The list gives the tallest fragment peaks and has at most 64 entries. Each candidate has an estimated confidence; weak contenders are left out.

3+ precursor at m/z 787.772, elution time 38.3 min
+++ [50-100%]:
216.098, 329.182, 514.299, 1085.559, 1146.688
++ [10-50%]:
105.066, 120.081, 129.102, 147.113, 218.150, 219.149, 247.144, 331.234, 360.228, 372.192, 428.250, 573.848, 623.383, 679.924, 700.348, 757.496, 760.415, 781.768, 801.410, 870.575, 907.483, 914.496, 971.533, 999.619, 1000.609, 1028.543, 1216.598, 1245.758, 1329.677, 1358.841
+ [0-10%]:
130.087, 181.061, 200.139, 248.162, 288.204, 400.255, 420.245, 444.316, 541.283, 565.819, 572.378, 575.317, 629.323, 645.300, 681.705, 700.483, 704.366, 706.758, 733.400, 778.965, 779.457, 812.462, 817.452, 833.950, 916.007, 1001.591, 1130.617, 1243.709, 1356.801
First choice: LRSDRDLPQPILDFFKTATK
Certainty: 90%
Calculated monoisotopic mass: 2360.2852 Da
Share of listed intensity explained: 12%
Bonds covered: 7 of 19
From protein: Citrate synthase (Amuc_1572, B2ULK6)
Species: Akkermansia muciniphila
Neutral mass: 2360.294 Da
Residues the ladder does not order: L1-D6, L7-D13, T17-A18
Peak identities: y1 147.113, y2 248.162, y4 420.245, b6++ 372.192, b13++ 760.415, b14++ 833.950, b15++ 907.483, b16++ 971.533, y1-H2O 129.102, y1-NH3 130.087, precursor-H2O+++ 781.768, immonium F 120.081
Further peaks fit a co-eluting peptide: SQLVFELGKQLLAK [z=2] - b2 216.098, y2 218.150, b3 329.182, y3 331.234, b4 428.250, y4 444.316, y5 572.378, b5 575.317, b6 704.366, y7 757.496, y8 870.575, y9 999.619, b10 1130.617, y10 1146.688, b11 1243.709, y11 1245.758, y12 1358.841

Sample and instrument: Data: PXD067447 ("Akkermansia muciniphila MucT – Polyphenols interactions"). Origin (species): Akkermansia muciniphila ATCC BAA-835. Recorded for this sample: strain: MucT (ATCC BAA-835); material: cells; medium: basal medium; treatment: vehicle control; time: 21 h. Protein digestion was performed with trypsin. The spectra come from Orbitrap Exploris 480, and fragmentation was by HCD.